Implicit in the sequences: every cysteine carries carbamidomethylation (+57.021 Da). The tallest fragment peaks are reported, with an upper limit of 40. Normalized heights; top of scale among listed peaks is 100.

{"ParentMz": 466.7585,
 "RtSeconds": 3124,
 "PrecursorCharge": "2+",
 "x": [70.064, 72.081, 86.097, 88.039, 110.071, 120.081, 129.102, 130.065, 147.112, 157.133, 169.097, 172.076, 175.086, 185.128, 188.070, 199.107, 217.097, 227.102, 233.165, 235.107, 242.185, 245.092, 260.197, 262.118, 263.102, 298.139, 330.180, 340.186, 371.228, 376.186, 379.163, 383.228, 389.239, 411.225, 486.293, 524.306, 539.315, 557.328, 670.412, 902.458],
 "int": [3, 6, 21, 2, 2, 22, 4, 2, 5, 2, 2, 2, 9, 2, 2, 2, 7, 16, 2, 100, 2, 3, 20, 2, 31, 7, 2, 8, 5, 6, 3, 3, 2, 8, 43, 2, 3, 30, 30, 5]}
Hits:
#1 DFLAPEIK: 0.99
Modified residues: none
Molecular formula: C44H69N9O13
Bonds covered: 6 of 7
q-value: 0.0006
Organism: Sordaria macrospora
Measured neutral mass: 931.502 Da
Peptide ends: one end was not made by the enzyme
Residues whose order the peaks leave open: D1-F2
Peak annotations: y1 (147.112) | y2 (260.197) | y3 (389.239) | y4 (486.293) | y5 (557.328) | y6 (670.412) | b2 (263.102) | b3 (376.186) | y1-18 (129.102) | y2-18 (242.185) | y3-18 (371.228) | y5-18 (539.315) | b2-18 (245.092) | a1 (88.039) | a2 (235.107) | internal LA-28 (157.133) | internal AP (169.097) | internal LA (185.128) | internal PE-28 (199.107) | internal PE (227.102) | internal APE (298.139) | internal PEI (340.186) | internal LAPE (411.225) | immonium P (70.064) | immonium L/I (86.097) | immonium F (120.081)

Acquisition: Biological source: Sordaria macrospora. Sample conditions: strain: R19027 (wild type); genotype: wild type; genome: PRJNA391581; material: mycelium; time: 7 days; medium: BMM liquid medium; method: trypsin digestion, pH 8. The digesting enzyme was trypsin.